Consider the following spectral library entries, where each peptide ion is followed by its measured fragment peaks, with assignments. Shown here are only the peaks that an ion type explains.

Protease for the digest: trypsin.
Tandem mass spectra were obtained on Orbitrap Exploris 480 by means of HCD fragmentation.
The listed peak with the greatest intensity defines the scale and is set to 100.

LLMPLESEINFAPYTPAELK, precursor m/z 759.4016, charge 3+
104.053 5 Imm-M
120.081 71 Imm-F
129.102 3 y1-H2O
136.076 5 Imm-Y
147.113 5 y1
199.180 18 a2
227.175 35 b2
228.134 4 int(IN)
233.128 6 int(PY-CO)
260.196 4 y2
261.123 5 int(PY)
262.119 3 int(NF)
298.141 3 int(PAE)
340.186 6 int(PLE)
358.217 5 b3
362.172 4 int(PYT)
411.223 3 y7++
459.750 17 y8++
556.259 6 int(PLESE)
557.332 25 y5
658.375 12 y6
669.347 6 int(PLESEI)
697.396 5 b6
821.438 8 y7
900.477 4 y8-H2O
913.466 12 b8
918.492 100 y8
989.528 12 y9
1026.550 6 b9
1136.604 4 y10
1140.596 16 b10
1250.652 4 y11
Confidence in the match: high, 99%

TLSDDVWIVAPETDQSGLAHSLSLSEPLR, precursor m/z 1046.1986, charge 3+
175.118 6 y1
187.144 22 a2
215.138 12 b2
318.093 7 int(SDD)
385.255 11 y3
514.209 13 b5-H2O
532.223 13 b5
601.329 7 y5
603.294 7 a6
613.279 21 b6-H2O
631.292 18 b6
799.360 20 b7-H2O
801.448 8 y7
817.372 17 b7
905.969 6 y17++
912.444 11 b8-H2O
914.524 5 y8
930.455 15 b8
1001.552 15 y9
1011.514 7 b9-H2O
1019.016 100 y19++
1029.524 7 b9
1054.538 77 y20++
1104.074 67 y21++
1138.620 14 y10
1160.610 37 y22++
1209.657 10 y11
1253.652 38 y23++
1379.764 6 y13
1466.796 6 y14
1594.857 5 y15
2037.030 6 y19
Confidence in the match: high, 99%